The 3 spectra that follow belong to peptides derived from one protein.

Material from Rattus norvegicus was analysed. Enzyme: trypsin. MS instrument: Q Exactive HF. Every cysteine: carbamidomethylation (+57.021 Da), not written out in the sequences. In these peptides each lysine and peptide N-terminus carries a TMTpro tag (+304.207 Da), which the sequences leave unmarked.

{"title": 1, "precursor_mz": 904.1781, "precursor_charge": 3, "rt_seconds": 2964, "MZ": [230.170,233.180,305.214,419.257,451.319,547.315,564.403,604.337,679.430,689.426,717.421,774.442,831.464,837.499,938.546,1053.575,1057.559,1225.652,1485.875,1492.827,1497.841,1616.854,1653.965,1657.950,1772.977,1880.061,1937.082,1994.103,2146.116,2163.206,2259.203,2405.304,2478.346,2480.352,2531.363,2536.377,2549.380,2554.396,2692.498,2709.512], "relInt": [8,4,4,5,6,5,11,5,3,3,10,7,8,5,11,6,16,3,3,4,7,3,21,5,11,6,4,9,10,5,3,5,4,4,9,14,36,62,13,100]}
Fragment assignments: y1 +K (451.319) | y2 +L (564.403) | y3 +D (679.430) | y5 +GT (837.499) | y6 +T (938.546) | y7 +D (1053.575) | y8 +K (1485.875) | y10 +PA (1653.965) | y12 +PE (1880.061) | y13 +G (1937.082) | y14 +G (1994.103) | b1 +N (419.257) | b2 +Q (547.315) | b3 +G (604.337) | b4 +L (717.421) | b5 +G (774.442) | b6 +G (831.464) | b8 +PE (1057.559) | b10 +PA (1225.652) | b11 +K (1657.950) | b12 +D (1772.977) | a4 (689.426) | tag ion (305.214)
Suggested sequence: NQGLGGPEPAKDTGTDLK [almost certain, 99%]

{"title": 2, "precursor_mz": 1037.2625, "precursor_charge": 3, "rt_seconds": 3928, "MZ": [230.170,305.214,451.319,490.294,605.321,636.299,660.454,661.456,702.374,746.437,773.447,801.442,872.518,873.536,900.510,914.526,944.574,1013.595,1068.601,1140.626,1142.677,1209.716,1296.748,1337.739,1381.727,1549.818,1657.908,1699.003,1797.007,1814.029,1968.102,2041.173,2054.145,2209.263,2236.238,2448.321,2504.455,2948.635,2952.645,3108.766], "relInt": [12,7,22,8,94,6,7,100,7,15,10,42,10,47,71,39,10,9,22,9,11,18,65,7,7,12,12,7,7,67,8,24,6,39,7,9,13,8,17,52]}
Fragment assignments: y1 +K (451.319) | y3 +PL (661.456) | y5 +PD (873.536) | y6 +A (944.574) | y8 +PT (1142.677) | y10 +PG (1296.748) | b2 +GQ (490.294) | b3 +D (605.321) | b4 +P (702.374) | b5 +V (801.442) | b6 +V (900.510) | b8 +PA (1068.601) | b11 +PTK (1699.003) | b12 +D (1814.029) | b14 +PG (1968.102) | b12-NH3 (1797.007) | a5 (773.447) | a6 (872.518) | int(PTKD) (746.437) | int(PAPTKD) (914.526) | tag ion (305.214)
Suggested sequence: GQDPVVPAPTKDPGPTAPDPLK [almost certain, 99%]

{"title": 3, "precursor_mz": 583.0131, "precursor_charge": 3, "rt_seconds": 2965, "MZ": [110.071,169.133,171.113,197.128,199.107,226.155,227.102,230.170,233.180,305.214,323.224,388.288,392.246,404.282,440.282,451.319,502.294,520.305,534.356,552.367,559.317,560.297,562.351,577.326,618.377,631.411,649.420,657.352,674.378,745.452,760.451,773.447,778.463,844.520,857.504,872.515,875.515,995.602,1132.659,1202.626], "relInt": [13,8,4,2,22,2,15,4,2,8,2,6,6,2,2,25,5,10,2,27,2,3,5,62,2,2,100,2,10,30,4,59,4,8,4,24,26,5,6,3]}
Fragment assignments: y1 +K (451.319) | y2 +T (552.367) | y3 +P (649.420) | y4 +E (778.463) | y5 +P (875.515) | b1 +S (392.246) | b2 +Q (520.305) | b3 +G (577.326) | b4 +P (674.378) | b5 +V (773.447) | b6 +V (872.515) | y2-H2O (534.356) | y3-H2O (631.411) | y4-H2O (760.451) | y5-H2O (857.504) | b2-H2O (502.294) | b3-H2O (559.317) | b3-NH3 (560.297) | b4-NH3 (657.352) | a5 (745.452) | a6 (844.520) | int(PV-CO) (169.133) | int(PT-CO) (171.113) | int(PV) (197.128) | int(PT) (199.107) | int(PE) (227.102) | tag ion (305.214)
Suggested sequence: SQGPVVPEPTK [almost certain, 99%]

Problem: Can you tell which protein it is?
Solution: Microtubule-associated protein 6 (Map6, Q63560).

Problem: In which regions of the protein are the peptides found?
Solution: NQGLGGPEPAKDTGTDLK (813-830), SQGPVVPEPTK (842-852), GQDPVVPAPTKDPGPTAPDPLK (898-919).

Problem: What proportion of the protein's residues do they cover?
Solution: 51 of 952 residues covered (5%).